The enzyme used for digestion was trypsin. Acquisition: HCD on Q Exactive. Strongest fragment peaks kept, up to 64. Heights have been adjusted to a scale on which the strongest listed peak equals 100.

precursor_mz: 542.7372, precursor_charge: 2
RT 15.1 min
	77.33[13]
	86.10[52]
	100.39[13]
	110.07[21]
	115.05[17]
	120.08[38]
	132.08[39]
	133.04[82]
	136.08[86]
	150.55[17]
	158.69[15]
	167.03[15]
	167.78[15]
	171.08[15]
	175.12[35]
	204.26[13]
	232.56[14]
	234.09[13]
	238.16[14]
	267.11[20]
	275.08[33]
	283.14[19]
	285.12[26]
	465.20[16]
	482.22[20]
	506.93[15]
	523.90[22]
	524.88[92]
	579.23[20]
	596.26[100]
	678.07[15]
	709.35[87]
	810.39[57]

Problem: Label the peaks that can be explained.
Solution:
* 175.12 = y1 +R
* 482.22 = y3 +C(+57.02)F
* 596.26 = y4 +N
* 709.35 = y5 +I
* 810.39 = y6 +T
* 115.05 = b2 +GG
* 275.08 = b3 +C(+57.02)
* 579.23 = y4-NH3
* 86.10 = Imm-L/I
* 120.08 = Imm-F
* 133.04 = Imm-C(cam)

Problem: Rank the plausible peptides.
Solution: GGC(+57.02)TINC(+57.02)FR
Confidence: 0.99
Competing matches: none

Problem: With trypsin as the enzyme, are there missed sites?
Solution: No missed cleavages.

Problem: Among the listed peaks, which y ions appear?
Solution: y1, y3, y4, y5 and y6.